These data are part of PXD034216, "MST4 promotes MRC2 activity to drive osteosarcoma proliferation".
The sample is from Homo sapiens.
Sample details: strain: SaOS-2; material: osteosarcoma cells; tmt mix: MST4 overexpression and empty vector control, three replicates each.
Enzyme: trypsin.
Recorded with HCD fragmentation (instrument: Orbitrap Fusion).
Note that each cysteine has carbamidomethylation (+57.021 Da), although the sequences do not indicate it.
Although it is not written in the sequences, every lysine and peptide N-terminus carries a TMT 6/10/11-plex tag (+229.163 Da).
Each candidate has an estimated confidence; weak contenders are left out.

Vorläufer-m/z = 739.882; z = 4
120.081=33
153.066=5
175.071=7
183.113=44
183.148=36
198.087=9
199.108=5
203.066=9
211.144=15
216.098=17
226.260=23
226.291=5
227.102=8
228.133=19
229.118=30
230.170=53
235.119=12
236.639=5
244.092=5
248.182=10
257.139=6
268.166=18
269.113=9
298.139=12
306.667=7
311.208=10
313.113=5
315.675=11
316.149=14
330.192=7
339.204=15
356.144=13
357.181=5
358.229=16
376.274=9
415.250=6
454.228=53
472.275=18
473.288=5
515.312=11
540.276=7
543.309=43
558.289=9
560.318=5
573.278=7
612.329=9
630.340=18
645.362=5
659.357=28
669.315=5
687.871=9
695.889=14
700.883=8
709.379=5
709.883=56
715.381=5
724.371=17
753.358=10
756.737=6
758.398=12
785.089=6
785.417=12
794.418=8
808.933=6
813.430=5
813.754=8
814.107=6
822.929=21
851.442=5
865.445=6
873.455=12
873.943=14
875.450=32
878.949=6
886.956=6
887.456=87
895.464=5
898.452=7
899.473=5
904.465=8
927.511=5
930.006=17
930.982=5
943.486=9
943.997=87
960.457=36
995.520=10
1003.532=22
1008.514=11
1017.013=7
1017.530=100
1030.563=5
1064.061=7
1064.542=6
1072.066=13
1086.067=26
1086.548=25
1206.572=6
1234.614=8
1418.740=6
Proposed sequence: QGGASQSDKTPEELFHPLGADSQV [99%]
Chemical formula: C122[13C]8H204N32[15N]2O44
Matched intensity: 69%
Bonds covered: 19 of 23
From protein: Solute carrier family 2, facilitated glucose transporter member 1 (SLC2A1, P11166)
Protein positions: 469-492
Protein's organism: Homo sapiens
Measured neutral mass: 2955.499 Da
Fragment matches: 358.23 (b1) | 415.25 (b2) | 472.28 (b3) | 543.31 (b4) | 630.34 (b5) | 758.40 (b6) | 960.46 (b8) | 659.36 (b9++) | 1418.74 (b10) | 709.88 (b10++) | 822.93 (b12++) | 887.46 (b13++) | 944.00 (b14++) | 1017.53 (b15++) | 1086.07 (b16++) | 724.37 (b16+++) | 756.74 (b17+++) | 794.42 (b18+++) | 813.43 (b19+++) | 875.45 (b21+++) | 904.47 (b22+++) | 228.13 (y2-H2O) | 229.12 (y2-NH3) | 316.15 (y3-NH3) | 1234.61 (y21-NH3++) | 612.33 (b5-H2O) | 700.88 (b10-H2O++) | 878.95 (b13-NH3++) | 1008.51 (b15-H2O++) | 515.31 (a4) | 175.07 (int SD-CO) | 183.15 (int PL-CO) | 198.09 (int SQ-H2O) | 199.11 (int TP) | 203.07 (int SD) | 211.14 (int PL) | 216.10 (int SQ) | 227.10 (int PE) | 235.12 (int HP) | 244.09 (int GAD) | 268.17 (int PLG) | 339.20 (int PLGA) | 356.14 (int PEE) | 454.23 (int PLGAD) | 753.36 (int PEELFH) | 120.08 (imm F) | 230.17 (whole tag)